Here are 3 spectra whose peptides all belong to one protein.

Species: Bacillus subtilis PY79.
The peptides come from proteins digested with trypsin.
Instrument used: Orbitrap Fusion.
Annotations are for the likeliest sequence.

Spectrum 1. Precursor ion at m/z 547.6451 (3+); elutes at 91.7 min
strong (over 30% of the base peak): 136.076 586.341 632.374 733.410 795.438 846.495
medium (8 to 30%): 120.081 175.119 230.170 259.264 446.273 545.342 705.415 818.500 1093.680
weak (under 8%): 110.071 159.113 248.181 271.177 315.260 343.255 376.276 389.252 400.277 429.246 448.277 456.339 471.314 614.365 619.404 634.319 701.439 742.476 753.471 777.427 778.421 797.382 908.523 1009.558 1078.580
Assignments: 175.119 = y1 +R | 389.252 = y3 +TL | 446.273 = y4 +G | 545.342 = y5 +V | 632.374 = y6 +S | 795.438 = y7 +Y | 908.523 = y8 +L | 343.255 = b1 +[+229.1629]-I | 400.277 = b2 +G | 471.314 = b3 +A | 586.341 = b4 +D | 733.410 = b5 +F | 846.495 = b6 +L | 1009.558 = b7 +Y | 271.177 = y2-NH3 | 429.246 = y4-NH3 | 614.365 = y6-H2O | 777.427 = y7-H2O | 1078.580 = b8-H2O | 315.260 = a1 | 705.415 = a5 | 818.500 = a6 | 120.081 = imm(F) | 136.076 = imm(Y) | 230.170 = cleaved tag
Hits:
* [+229.1629]-IGADFLYSVGTLR - 99%

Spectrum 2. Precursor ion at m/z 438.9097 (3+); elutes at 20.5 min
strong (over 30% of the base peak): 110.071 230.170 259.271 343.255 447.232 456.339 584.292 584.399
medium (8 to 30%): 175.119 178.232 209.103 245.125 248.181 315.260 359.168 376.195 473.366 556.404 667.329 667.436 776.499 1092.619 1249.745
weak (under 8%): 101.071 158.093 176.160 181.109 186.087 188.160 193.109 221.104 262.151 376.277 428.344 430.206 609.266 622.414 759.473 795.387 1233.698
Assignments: 175.119 = y1 +R | 262.151 = y2 +S | 376.195 = y3 +N | 447.232 = y4 +A | 584.292 = y5 +H | 343.255 = b1 +[+229.1629]-I | 456.339 = b2 +L | 584.399 = b3 +Q | 158.093 = y1-NH3 | 245.125 = y2-NH3 | 359.168 = y3-NH3 | 430.206 = y4-NH3 | 667.329 = y6-CH4SO | 795.387 = y7-CH4SO | 667.436 = b4-CH4SO | 315.260 = a1 | 428.344 = a2 | 556.404 = a3 | 181.109 = HA-CO internal | 186.087 = AN internal | 209.103 = HA internal | 101.071 = imm(Q) | 110.071 = imm(H) | 230.170 = cleaved tag
Hits:
* [+229.1629]-ILQM[+15.9949]HANSR - 99%

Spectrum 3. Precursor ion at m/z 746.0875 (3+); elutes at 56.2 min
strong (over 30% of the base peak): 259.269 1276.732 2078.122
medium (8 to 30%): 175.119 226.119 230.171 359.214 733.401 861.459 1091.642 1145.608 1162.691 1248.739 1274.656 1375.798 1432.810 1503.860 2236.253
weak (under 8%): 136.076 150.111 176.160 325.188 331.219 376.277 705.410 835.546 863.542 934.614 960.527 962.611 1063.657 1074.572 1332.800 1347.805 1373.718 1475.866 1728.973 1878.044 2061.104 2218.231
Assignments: 175.119 = y1 +R | 733.401 = y6 | 861.459 = y8 +GA | 960.527 = y9 +V | 1074.572 = y10 +N | 1145.608 = y11 +A | 1274.656 = y12 +E | 1373.718 = y13 +V | 1878.044 = y15 +FK[+229.1629] | 359.214 = b1 +[+229.1629]-E | 863.542 = b3 +FK[+229.1629] | 962.611 = b4 +V | 1091.642 = b5 +E | 1162.691 = b6 +A | 1276.732 = b7 +N | 1375.798 = b8 +V | 1432.810 = b9 +G | 1503.860 = b10 +A | 1728.973 = b12 +PQ | 331.219 = a1 | 835.546 = a3 | 934.614 = a4 | 1063.657 = a5 | 1248.739 = a7 | 1347.805 = a8 | 1475.866 = a10 | 2236.253 = precursor | 226.119 = PQ internal | 325.188 = PQV internal | 136.076 = imm(Y) | 230.171 = cleaved tag
Hits:
* [+229.1629]-EFK[+229.1629]VEANVGAPQVAYR - 99%

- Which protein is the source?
  Elongation factor G (fusA, P80868).

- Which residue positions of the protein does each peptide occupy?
  IGADFLYSVGTLR (140-152), ILQMHANSR (354-362), EFKVEANVGAPQVAYR (467-482).

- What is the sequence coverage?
  The peptides cover 38 of the 692 residues, i.e. 5%.